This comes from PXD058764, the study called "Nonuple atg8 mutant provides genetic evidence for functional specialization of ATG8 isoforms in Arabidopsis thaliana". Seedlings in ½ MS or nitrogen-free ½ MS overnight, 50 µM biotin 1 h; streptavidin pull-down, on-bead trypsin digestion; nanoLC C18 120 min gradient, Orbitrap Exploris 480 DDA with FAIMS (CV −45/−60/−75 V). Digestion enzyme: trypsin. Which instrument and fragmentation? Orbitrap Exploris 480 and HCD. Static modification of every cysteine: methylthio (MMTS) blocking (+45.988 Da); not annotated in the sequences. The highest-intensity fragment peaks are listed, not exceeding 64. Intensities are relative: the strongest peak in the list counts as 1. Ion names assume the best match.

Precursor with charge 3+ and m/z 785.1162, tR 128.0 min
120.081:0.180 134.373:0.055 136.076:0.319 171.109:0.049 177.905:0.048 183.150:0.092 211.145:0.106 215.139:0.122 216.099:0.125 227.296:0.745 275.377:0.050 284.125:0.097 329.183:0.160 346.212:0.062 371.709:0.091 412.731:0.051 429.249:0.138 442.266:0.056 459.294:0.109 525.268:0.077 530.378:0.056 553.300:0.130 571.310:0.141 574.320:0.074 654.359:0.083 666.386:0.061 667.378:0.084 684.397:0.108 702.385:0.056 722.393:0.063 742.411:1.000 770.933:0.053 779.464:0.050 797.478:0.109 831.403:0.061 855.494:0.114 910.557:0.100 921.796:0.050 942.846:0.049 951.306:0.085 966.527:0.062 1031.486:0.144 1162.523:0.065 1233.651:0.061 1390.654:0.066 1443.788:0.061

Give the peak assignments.
346.21 [y3 +QAK], 459.29 [y4 +L], 574.32 [y5 +D], 742.41 [y7 +PA], 371.71 [y7++], 855.49 [y8 +L], 1233.65 [y11 +YSQ], 1443.79 [y13 +PI], 722.39 [y13++], 571.31 [b5], 684.40 [b6 +L], 797.48 [b7 +I], 910.56 [b8 +L], 329.18 [y3-NH3], 442.27 [y4-NH3], 966.53 [y9-NH3], 553.30 [b5-H2O], 666.39 [b6-H2O], 779.46 [b7-H2O], 215.14 [a2], 183.15 [internal LP-CO], 211.15 [internal LP], 216.10 [internal TN], 284.13 [internal PAD], 525.27 [internal PADLQ], 702.39 [internal PIYSQL], 136.08 [imm(Y)]

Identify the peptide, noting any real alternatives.
EITNLLILPIYSQLPADLQAK, high